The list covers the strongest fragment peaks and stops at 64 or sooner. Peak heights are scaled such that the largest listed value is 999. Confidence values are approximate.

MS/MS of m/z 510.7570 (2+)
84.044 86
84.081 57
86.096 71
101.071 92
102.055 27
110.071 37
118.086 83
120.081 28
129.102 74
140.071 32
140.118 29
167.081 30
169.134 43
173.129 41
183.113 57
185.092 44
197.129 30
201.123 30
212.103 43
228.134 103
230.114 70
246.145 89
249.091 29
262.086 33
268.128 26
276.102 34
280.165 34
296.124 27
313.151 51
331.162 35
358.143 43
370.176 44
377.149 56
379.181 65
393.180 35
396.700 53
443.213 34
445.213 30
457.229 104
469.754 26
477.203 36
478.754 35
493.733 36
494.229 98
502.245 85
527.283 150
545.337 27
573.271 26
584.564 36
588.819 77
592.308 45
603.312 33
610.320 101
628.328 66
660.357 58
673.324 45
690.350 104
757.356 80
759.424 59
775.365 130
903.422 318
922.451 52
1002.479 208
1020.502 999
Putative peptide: QTTPVTM[+15.9949]QV
Reliability: 98%
Monoisotopic mass: 1019.4957 Da | Precursor mass error: +3.6 ppm | Explained intensity: 63% | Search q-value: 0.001 | From protein: Nuclear transcription factor Y subunit gamma (NFYC, Q13952) | Protein's organism: Homo sapiens | Order taken from the database: Q1-T2, P4-V5
Annotated peaks: 84.044 [Q-NH3 immonium]; 101.071 [a1]; 118.086 [y1]; 212.103 [b2-H2O]; 228.134 [y2-H2O]; 230.114 [b2]; 246.145 [y2]; 313.151 [b3-H2O]; 331.162 [b3]; 377.149 [int TM[+15.9949]Q]; 393.180 [y3]; 445.213 [int PVTM[+15.9949]]; 477.203 [y4-NH3]; 478.754 [p-CH4SO²⁺]; 494.229 [y4]; 502.245 [p-NH3²⁺]; 527.283 [b5]; 573.271 [int PVTM[+15.9949]Q]; 610.320 [b6-H2O]; 628.328 [b6]; 673.324 [y6-NH3]; 690.350 [y6]; 757.356 [b7-H2O]; 775.365 [b7]; 903.422 [b8]; 1020.502 [p]

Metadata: Organism of origin: Homo sapiens. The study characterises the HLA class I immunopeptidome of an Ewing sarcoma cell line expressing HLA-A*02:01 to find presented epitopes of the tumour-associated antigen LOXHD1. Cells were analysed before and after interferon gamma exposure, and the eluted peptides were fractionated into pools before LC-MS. Recorded for this sample: run type: fraction series; strain: SK-N-MC expressing HLA-A*02:01; material: cells; health: Ewing sarcoma; treatment: untreated; extract: HLA class I peptides (bb7.2 immunoprecipitation); fraction: 5. These peptides were analyzed without prior protease digestion. The data come from Orbitrap Fusion.